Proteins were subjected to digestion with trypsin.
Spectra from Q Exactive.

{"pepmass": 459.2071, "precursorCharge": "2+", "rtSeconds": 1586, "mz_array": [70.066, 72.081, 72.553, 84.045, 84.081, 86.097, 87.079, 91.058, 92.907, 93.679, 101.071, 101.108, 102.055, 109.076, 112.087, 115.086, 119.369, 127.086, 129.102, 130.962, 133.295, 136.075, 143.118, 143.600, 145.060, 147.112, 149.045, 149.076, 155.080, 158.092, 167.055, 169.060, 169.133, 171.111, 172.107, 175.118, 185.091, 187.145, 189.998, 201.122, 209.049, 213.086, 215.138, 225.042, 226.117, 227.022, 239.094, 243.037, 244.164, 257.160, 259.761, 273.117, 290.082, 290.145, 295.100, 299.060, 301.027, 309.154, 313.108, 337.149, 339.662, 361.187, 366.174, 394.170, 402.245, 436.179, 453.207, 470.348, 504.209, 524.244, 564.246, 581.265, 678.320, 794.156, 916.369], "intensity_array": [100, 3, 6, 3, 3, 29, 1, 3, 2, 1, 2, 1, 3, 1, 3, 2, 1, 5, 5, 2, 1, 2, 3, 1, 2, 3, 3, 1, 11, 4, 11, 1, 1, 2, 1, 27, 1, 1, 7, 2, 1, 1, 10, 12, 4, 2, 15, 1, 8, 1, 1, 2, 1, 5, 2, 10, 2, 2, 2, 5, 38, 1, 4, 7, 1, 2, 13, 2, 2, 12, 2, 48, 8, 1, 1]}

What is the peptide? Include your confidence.
1. [-17.0265]-QGAPGAYDR (0.99)

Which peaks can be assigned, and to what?
70.066 -> immonium P; 84.045 -> a1; 101.071 -> immonium Q; 112.087 -> immonium R-NH3; 127.086 -> internal-PG-CO; 136.075 -> immonium Y; 155.080 -> internal-PG; 158.092 -> y1-NH3; 169.060 -> b2; 175.118 -> y1; 226.117 -> internal-GAP; 273.117 -> y2-NH3; 290.145 -> y2; 309.154 -> a4; 337.149 -> b4; 339.662 -> y6++; 366.174 -> y7-H2O++; 394.170 -> b5; 436.179 -> y3-NH3; 453.207 -> y3; 504.209 -> internal-PGAYD; 524.244 -> y4; 581.265 -> y5; 678.320 -> y6

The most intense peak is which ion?
The annotation at m/z 70.066 is immonium P, which stands for the immonium ion of proline.